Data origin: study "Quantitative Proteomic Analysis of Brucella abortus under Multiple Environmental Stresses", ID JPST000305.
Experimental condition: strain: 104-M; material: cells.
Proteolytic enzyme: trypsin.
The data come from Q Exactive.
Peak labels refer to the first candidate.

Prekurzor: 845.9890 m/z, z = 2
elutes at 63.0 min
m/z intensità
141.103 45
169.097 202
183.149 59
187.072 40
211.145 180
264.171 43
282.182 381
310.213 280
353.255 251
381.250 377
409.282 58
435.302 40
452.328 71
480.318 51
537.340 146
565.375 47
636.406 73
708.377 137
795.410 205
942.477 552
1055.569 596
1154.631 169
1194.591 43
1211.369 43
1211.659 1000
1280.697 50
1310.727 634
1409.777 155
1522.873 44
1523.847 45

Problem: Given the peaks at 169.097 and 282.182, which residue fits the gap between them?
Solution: The peaks are 113.085 apart, matching leucine or isoleucine (L/I) with residue mass 113.084.

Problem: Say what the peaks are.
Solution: 708.377 y_6; 795.410 y_7 +S; 942.477 y_8 +F; 1055.569 y_9 +I; 1154.631 y_10 +V; 1211.659 y_11 +G; 1310.727 y_12 +V; 1409.777 y_13 +V; 1522.873 y_14 +L; 169.097 b_2 +AP; 282.182 b_3 +L; 381.250 b_4 +V; 480.318 b_5 +V; 537.340 b_6 +G; 636.406 b_7 +V; 264.171 b_3-H2O; 141.103 a_2; 353.255 a_4; 183.149 internal PL-CO; 211.145 internal PL; 310.213 internal PLV; 409.282 internal PLVV

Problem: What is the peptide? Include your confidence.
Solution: APLVVGVIFSPVAHER (prob. 0.99)

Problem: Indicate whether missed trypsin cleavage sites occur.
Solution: None present.

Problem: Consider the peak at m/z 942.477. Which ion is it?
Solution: m/z 942.477: y_8, the last 8 residues (FSPVAHER), charge 1+.

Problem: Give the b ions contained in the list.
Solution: b2, b3, b4, b5, b6 and b7.